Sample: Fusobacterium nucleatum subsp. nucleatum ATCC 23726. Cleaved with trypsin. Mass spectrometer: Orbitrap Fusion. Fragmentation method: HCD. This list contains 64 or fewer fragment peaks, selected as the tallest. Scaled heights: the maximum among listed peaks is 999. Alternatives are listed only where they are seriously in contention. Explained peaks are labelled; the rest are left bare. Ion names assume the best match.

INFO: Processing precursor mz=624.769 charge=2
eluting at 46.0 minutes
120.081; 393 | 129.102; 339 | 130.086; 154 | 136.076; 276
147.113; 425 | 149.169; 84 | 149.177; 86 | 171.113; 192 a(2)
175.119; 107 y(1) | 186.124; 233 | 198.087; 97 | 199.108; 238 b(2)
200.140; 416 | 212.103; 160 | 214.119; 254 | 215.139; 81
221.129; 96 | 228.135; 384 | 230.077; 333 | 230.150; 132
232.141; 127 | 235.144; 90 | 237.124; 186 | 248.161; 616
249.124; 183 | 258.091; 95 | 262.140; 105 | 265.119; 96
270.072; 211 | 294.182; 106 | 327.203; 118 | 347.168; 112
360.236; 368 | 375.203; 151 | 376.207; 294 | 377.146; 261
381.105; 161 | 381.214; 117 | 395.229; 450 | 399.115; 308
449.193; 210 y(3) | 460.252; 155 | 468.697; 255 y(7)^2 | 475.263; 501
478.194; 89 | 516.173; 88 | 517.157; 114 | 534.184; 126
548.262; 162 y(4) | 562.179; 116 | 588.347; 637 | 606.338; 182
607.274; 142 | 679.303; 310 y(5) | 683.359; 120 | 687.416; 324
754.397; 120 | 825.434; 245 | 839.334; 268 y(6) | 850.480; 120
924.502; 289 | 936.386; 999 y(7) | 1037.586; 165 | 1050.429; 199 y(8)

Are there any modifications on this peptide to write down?
Yes. Present: carbamidomethylation on C5 and carbamidomethylation on C8.

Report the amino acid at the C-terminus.
It is arginine (R).

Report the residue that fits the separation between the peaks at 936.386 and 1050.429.
The spacing comes out at 114.043. That corresponds to asparagine (N), residue mass 114.043.

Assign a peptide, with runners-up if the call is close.
TPNPC[+57.0215]MVC[+57.0215]NR [99%]